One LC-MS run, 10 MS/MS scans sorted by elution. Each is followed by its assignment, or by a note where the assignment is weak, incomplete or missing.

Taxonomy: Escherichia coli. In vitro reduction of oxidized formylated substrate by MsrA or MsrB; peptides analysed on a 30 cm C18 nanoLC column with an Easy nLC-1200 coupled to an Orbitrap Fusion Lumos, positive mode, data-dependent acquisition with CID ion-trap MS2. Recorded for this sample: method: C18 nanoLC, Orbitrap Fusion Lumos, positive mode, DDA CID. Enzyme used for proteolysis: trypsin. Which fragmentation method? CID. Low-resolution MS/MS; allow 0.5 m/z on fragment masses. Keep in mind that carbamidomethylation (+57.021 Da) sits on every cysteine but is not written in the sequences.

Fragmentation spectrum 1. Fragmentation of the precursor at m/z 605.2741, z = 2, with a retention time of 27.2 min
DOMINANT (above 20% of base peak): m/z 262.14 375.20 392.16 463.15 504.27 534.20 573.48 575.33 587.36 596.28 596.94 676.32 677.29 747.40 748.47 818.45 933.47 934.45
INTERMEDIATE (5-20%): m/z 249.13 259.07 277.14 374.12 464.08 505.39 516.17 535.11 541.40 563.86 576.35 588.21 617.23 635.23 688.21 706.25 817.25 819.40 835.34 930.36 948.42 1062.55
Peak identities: y2 (262.14) | y3 (375.20) | y4 (504.27) | y5 (575.33) | y6 (676.32) | y7 (747.40) | y8 (818.45) | y9 (933.47) | y10 (1062.55) | b2 (277.14) | b3 (392.16) | b4 (463.15) | b5 (534.20) | b6 (635.23) | b7 (706.25) | b8 (835.34) | b9 (948.42) | b2-H2O (259.07) | b3-H2O (374.12) | b5-H2O (516.17) | b6-H2O (617.23) | b7-H2O (688.21) | b8-H2O (817.25) | b9-H2O (930.36) | a2 (249.13) | p-H2O(2+) (596.28) | b4+i (464.08) | y4+i (505.39) | b5+i (535.11) | y5+i (576.35) | y6+i (677.29) | y7+i (748.47) | y8+i (819.40) | y9+i (934.45)
Rank 1: M(ox)EDAATAEISR
Confidence: 0.99
Runners-up: none in contention

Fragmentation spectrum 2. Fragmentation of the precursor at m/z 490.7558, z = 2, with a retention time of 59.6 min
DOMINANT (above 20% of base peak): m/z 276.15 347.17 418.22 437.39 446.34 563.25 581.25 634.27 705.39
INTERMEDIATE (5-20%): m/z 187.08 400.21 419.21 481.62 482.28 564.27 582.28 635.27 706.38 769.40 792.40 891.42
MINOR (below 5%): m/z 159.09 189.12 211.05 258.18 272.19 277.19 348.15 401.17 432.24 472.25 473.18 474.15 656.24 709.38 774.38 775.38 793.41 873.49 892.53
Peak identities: y2 (189.12) | y3 (276.15) | y4 (347.17) | y5 (418.22) | y6 (581.25) | y7 (709.38) | b2 (159.09) | b3 (272.19) | b4 (400.21) | b5 (563.25) | b6 (634.27) | b7 (705.39) | b8 (792.40) | b9 (891.42) | y3-H2O (258.18) | b8-H2O (774.38) | b9-H2O (873.49) | p-H2O(2+) (481.62) | b4+i (401.17) | y5+i (419.21) | b5+i (564.27) | y6+i (582.28) | b6+i (635.27) | b7+i (706.38) | b8+i (793.41) | b9+i (892.53)
Rank 1: SALQYAASVA
Confidence: 0.99
Runners-up: none in contention

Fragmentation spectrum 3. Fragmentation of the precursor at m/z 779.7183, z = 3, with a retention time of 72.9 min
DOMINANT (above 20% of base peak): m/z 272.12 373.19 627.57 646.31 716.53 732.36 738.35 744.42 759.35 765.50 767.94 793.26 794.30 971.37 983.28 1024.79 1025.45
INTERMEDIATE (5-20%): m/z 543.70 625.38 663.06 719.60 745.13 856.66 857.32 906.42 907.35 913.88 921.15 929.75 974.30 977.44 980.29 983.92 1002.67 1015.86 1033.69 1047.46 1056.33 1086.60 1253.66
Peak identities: y2 (272.12) | y3 (373.19) | y6 (646.31) | y16(2+) (857.32) | y17(2+) (913.88) | y18(2+) (971.37) | y20(2+) (1056.33) | b6 (625.38) | b11(2+) (543.70) | b19(2+) (983.28) | b20(2+) (1033.69) | b20-H2O(2+) (1024.79)
Rank 1: IIGIDLGTTNSCVAIM(diox)DGTTPR
Confidence: 0.35
Runners-up: none in contention

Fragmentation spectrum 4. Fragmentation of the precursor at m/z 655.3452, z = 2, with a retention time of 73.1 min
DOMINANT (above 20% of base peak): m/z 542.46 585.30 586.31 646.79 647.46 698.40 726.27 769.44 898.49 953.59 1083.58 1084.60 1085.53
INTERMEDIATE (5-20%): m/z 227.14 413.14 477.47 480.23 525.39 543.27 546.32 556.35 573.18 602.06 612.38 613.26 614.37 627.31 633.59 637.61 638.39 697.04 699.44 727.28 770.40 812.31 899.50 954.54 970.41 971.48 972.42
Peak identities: y4 (480.23) | y5 (627.31) | y6 (726.27) | y8 (970.41) | y9 (1083.58) | y9(2+) (542.46) | b2 (227.14) | b7-H2O (812.31) | a5 (556.35) | p-H2O(2+) (646.79) | y6+i (727.28) | y8+i (971.48)
Rank 1: LIIDEVM(ox)TGFR
Confidence: 0.99
Runners-up: none in contention

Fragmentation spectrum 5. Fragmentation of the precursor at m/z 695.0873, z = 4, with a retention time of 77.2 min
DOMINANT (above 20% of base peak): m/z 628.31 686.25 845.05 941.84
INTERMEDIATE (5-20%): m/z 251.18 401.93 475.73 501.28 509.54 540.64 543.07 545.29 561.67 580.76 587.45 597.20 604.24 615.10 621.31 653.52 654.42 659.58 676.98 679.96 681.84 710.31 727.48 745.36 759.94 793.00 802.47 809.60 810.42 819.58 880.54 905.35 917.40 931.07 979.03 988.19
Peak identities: y4 (501.28) | y4(2+) (251.18) | y6 (745.36) | y7 (802.47) | y7(2+) (401.93) | y8 (917.40) | y10(2+) (545.29) | y11(2+) (580.76) | y13(2+) (679.96) | y15(2+) (793.00) | b14(2+) (710.31) | b15(2+) (759.94) | b16(2+) (809.60) | b17(2+) (845.05) | b18(2+) (880.54) | b19(2+) (931.07) | y16-H2O(2+) (819.58) | y14-H2O(2+) or y6-H2O (727.48)
Rank 1: NMITGAAQM(diox)DGAILVVAATDGPM(ox)PQTR
Confidence: 0.20
Runners-up: NM(diox)ITGAAQMDGAILVVAATDGPM(ox)PQTR (0.15)
Same sequence; the site is what is uncertain.

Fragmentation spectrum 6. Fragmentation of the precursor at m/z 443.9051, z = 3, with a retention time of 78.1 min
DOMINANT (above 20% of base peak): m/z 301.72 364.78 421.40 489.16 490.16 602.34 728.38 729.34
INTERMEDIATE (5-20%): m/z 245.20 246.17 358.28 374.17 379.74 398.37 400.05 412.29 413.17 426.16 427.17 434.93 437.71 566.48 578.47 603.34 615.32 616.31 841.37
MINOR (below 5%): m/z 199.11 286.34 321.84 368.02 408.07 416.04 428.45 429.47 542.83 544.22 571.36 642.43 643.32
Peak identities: y3 (374.17) | y4 (489.16) | y4(2+) (245.20) | y5 (602.34) | y5(2+) (301.72) | y6(2+) (358.28) | y10(2+) (566.48) | b2 (199.11) | b6 (615.32) | b7 (728.38) | b7(2+) (364.78) | b8 (841.37) | b8(2+) (421.40) | b10(2+) (542.83) | b11(2+) (578.47) | b8-H2O(2+) (412.29) | y4+i (490.16) | y5+i (603.34) | b6+i (616.31) | b7+i (729.34)
Rank 1: VVDVSDLLDQAR
Confidence: 0.99
Runners-up: none in contention

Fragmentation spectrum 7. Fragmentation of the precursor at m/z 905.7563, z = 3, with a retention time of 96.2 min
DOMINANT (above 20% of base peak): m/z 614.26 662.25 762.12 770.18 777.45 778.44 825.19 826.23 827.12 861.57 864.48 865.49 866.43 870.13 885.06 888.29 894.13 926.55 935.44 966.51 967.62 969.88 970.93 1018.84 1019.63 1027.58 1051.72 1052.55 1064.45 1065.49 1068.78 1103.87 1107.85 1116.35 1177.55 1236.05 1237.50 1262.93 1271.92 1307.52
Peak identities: y6 (662.25) | y7 (777.45) | y8 (864.48) | y9 (935.44) | y10 (1064.45) | y11 (1177.55) | y17(2+) (966.51) | y19(2+) (1051.72) | y20(2+) (1116.35) | y22(2+) (1237.50) | b5 (614.26) | b13(2+) (770.18) | b14(2+) (826.23) | b16(2+) (926.55) | b17(2+) (969.88) | b18(2+) (1027.58) | b22(2+) (1236.05) | y8+i (865.49) | y10+i (1065.49)
Rank 1: IENQEGLNNFDEILEASDGIM(ox)VAR with a sodium ion in place of a proton (+21.982 Da); the site is not settled
Confidence: 0.40
Runners-up: none in contention

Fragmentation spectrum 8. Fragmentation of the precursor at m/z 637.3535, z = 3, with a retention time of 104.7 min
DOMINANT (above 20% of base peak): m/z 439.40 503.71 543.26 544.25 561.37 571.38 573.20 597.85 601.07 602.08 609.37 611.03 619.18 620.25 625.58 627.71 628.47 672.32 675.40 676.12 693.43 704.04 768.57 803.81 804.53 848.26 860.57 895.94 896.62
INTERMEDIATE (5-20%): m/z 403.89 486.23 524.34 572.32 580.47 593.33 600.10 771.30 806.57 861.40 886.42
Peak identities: b6 (580.47) | b7 (693.43) | b8 (806.57) | b8(2+) (403.89) | b9(2+) (439.40) | b10(2+) (503.71) | b12(2+) (611.03) | b13(2+) (675.40) | b14(2+) (704.04) | b15(2+) (768.57) | b16(2+) (803.81) | b17(2+) (860.57) | b18(2+) (895.94) | y5-H2O (486.23) | y8-H2O (771.30) | y6 or b11(2+) (561.37)
Rank 1: AGKPLLIIAEDVEGEALAT
Confidence: 0.99
Runners-up: none in contention

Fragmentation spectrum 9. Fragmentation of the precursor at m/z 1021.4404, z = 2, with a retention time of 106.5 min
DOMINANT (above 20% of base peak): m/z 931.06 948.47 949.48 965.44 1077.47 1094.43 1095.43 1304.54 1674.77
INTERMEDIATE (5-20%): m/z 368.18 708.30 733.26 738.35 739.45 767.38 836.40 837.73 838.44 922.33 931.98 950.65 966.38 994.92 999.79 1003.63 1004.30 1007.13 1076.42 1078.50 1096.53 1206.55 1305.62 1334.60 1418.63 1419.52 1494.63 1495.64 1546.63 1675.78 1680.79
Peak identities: y2 (368.18) | y6 (738.35) | y8 (948.47) | y9 (1077.47) | y10 (1206.55) | y11 (1334.60) | y12 (1494.63) | y13 (1680.79) | b5 (708.30) | b6 (836.40) | b7 (965.44) | b8 (1094.43) | b10 (1304.54) | b11 (1418.63) | b12 (1546.63) | b14 (1674.77) | b8-H2O (1076.42) | y6+i (739.45) | y8+i (949.48) | b7+i (966.38) | y9+i (1078.50) | b8+i (1095.43) | b10+i (1305.62) | b11+i (1419.52) | y12+i (1495.64) | b14+i (1675.78)
Rank 1: DFVWCQEEPLNQGAWY
Confidence: 0.99
Runners-up: none in contention

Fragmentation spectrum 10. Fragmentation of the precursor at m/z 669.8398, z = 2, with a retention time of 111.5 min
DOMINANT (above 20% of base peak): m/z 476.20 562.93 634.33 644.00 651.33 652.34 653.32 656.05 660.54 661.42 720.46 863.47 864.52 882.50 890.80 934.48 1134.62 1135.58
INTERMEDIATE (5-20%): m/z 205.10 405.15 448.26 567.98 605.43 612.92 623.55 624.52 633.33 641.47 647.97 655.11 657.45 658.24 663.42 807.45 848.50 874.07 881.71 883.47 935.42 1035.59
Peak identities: y1 (205.10) | y7 (863.47) | y8 (934.48) | b4 (405.15) | b5 (476.20) | b8 (807.45) | b10 (1035.59) | b11 (1134.62) | a5 (448.26) | p-H2O(2+) (660.54) | y7+i (864.52) | y8+i (935.42) | b11+i (1135.58)
Rank 1: GLAYAPYADLVW
Confidence: 0.80
Runners-up: none in contention